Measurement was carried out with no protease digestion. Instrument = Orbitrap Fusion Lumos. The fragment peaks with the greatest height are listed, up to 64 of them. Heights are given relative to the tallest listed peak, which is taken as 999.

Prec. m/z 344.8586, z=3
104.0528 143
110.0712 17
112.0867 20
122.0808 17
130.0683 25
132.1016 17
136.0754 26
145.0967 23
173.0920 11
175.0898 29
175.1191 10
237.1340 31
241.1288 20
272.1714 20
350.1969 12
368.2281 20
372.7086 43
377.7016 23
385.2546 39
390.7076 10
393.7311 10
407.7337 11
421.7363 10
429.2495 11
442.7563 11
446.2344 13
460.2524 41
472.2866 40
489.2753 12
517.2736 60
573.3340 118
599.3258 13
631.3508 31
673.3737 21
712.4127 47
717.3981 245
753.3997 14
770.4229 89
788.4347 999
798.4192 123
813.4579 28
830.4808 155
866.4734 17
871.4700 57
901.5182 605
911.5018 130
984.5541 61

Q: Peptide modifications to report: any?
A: None.

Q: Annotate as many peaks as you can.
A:
132.1016	y1+ +L
385.2546	y3+ +PR
472.2866	y4+ +S
573.3340	y5+ +T
830.4808	y7+ +TR
901.5182	y8+ +A
368.2281	y3-NH3+
712.4127	y6-NH3+
813.4579	y7-NH3+
175.0898	a2+
446.2344	internal TRTS
104.0528	M immonium
112.0867	R-NH3 immonium

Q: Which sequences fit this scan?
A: MATRTSPRL, probability 0.99

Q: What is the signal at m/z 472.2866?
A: It is y4+ at m/z 472.2866: the last 4 residues (SPRL), charge 1+.

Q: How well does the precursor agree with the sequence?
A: By calculation the m/z is 344.8588, which means an error of -0.6 ppm.

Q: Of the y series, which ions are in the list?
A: y1, y3, y4, y5, y7 and y8.

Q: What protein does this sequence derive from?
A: Centromere protein F (CENPF, P49454), residues 3007 to 3015.